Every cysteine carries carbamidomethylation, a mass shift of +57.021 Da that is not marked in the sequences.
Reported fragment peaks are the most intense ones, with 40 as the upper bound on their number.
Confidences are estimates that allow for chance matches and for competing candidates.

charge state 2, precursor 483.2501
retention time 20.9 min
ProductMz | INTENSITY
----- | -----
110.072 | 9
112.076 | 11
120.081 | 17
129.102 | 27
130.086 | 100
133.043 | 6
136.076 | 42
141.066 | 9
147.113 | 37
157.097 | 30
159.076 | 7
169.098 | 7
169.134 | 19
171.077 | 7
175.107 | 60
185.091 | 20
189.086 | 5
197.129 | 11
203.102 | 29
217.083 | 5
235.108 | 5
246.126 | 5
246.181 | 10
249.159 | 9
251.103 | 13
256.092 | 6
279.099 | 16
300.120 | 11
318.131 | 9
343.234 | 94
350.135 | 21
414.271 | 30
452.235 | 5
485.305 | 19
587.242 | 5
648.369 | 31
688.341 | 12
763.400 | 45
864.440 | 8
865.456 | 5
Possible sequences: {"TTDYAAPVK": "near certain, 99%"}
Precursor mass error: -0.9 ppm
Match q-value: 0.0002
Species: Homo sapiens
Measured neutral mass: 964.486 Da
Order taken from the database: none
Fragment ions: y1-H2O 129.102, y1-NH3 130.086, immonium Y 136.076, y1 147.113, AP internal 169.098, PV-CO internal 169.134, a2 175.107, b2-H2O 185.091, TD-CO internal 189.086, PV internal 197.129, b2 203.102, TD internal 217.083, YA internal 235.108, y2 246.181, DY-CO internal 251.103, DY internal 279.099, b3-H2O 300.120, b3 318.131, y3 343.234, DYA internal 350.135, y4 414.271, y5 485.305, y6 648.369, y7 763.400, y8 864.440

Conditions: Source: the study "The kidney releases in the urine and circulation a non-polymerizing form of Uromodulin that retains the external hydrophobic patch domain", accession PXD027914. The material is from Homo sapiens. Enzyme used for proteolysis: trypsin. Dissociation method: HCD.